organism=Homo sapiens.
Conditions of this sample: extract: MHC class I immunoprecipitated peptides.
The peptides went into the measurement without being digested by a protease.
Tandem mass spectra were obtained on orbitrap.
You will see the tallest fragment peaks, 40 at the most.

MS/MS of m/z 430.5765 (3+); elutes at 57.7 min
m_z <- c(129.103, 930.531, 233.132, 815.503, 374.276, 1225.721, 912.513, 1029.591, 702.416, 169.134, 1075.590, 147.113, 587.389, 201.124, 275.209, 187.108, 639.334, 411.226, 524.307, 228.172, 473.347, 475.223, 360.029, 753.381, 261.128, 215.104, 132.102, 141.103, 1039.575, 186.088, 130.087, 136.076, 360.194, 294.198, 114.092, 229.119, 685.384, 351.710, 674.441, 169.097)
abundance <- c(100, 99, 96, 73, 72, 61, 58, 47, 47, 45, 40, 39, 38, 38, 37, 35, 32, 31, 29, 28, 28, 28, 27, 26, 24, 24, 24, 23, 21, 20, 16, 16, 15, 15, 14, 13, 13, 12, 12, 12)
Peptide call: M[Oxidation]IVDLDNVVKK
Probability: 0.99
Calculated monoisotopic mass: 1288.7061 Da
Precursor mass error: +1.2 ppm
Matched intensity: 78%
Bonds covered: 9 of 10
Measured neutral mass: 1288.708 Da
Interpreted peaks: 129.103 y1-18, 130.087 y1-17, 147.113 y1, 187.108 VD-28 internal, 201.124 DL-28 internal, 215.104 VD internal, 228.172 VK internal, 229.119 DL internal, 233.132 a2, 261.128 b2, 275.209 y2, 294.198 y5^2+, 351.710 y6^2+, 360.194 b3, 374.276 y3, 411.226 b4-64, 473.347 y4, 475.223 b4, 524.307 b5-64, 587.389 y5, 639.334 b6-64, 685.384 y6-17, 702.416 y6, 753.381 b7-64, 815.503 y7, 912.513 y8-18, 930.531 y8, 1029.591 y9